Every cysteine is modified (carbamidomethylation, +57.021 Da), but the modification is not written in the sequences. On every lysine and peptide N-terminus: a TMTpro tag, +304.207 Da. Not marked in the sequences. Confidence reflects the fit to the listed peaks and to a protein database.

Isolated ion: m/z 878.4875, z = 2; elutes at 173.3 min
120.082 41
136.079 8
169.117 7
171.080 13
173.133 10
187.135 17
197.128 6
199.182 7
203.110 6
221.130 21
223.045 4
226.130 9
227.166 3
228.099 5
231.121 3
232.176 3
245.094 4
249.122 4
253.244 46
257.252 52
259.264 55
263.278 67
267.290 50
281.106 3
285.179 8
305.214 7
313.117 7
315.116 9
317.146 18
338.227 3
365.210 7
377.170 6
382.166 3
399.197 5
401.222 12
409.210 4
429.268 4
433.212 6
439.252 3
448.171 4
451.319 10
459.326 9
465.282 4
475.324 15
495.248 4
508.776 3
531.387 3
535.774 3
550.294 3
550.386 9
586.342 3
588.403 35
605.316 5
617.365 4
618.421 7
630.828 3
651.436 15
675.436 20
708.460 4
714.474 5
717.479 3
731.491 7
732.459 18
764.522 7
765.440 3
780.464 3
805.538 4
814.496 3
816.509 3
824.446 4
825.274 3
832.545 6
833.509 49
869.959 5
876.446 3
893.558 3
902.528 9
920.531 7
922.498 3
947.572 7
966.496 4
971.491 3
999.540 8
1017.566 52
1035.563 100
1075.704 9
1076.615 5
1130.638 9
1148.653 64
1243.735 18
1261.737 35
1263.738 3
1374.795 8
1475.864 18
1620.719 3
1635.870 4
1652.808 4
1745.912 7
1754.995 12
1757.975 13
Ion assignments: 120.082 -> immonium F | 221.130 -> int TF-CO | 249.122 -> int TF | 305.214 -> cleaved tag | 382.166 -> y3 | 475.324 -> b2 | 495.248 -> y4 | 588.403 -> b3 | 675.436 -> b4 | 732.459 -> b5 | 833.509 -> b6 | 902.528 -> b7-H2O | 920.531 -> b7 | 1017.566 -> b8-H2O | 1035.563 -> b8 | 1130.638 -> b9-H2O | 1148.653 -> b9 | 1243.735 -> b10-H2O | 1261.737 -> b10 | 1374.795 -> b11 | 1475.864 -> b12
Shortlist:
- GILSGTSDLLLTFD	0.99
Theoretical neutral mass: 1754.9627 Da; Precursor mass error: -1.3 ppm; Matched intensity: 43%; Backbone bonds with an ion: 11 of 13; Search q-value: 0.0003; Neutral mass: 1754.960 Da; Order not shown by the fragments: G1-I2, F13-D14

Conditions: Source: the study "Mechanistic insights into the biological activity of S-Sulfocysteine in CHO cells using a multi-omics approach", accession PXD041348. The sample was sourced from Cricetulus griseus. Recorded for this sample: run type: fraction series; strain: CHO-K1 GS; material: cells; extract: tryptic peptides, high pH reversed-phase fraction; fraction: fraction 3. Digestion: trypsin. The mass spectrometer used for acquisition was timsTOF Pro.